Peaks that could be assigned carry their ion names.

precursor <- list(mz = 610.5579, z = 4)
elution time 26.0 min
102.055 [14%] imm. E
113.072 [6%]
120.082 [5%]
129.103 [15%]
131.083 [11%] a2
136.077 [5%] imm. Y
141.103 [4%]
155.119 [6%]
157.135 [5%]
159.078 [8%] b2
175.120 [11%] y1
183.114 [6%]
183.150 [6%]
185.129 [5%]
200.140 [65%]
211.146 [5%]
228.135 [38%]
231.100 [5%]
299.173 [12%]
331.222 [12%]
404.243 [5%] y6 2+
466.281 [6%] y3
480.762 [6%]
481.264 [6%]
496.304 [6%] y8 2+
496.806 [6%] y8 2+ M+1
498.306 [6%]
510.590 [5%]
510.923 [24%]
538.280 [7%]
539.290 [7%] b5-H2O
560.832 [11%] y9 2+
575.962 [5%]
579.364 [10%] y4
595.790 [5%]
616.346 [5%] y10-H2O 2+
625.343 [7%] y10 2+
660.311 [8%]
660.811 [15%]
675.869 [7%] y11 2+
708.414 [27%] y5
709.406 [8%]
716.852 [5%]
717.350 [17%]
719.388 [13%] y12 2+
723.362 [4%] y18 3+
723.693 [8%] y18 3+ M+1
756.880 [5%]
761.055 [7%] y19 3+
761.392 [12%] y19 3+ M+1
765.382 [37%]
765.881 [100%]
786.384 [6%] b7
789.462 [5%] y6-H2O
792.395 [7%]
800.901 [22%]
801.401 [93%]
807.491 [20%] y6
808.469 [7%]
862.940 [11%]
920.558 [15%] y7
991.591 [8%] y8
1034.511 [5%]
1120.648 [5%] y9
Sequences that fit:
* GTLERDNSESTEEALVEIYKR: very high
Mods: none
Molecular formula: C102H167N29O40
Error: +4.1 ppm
Matched intensity: 29%
Backbone bonds with an ion: 14 of 20
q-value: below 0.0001
Order not fixed by the main ion series: G1-T2, E4-N7, S8-E9, Y19-K20

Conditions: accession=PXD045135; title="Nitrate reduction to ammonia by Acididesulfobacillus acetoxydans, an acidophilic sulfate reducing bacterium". The sample was prepared from Acididesulfobacillus acetoxydans. Digestion of the proteins employed trypsin. Acquisition details: instrument Orbitrap Exploris 480, fragmentation HCD.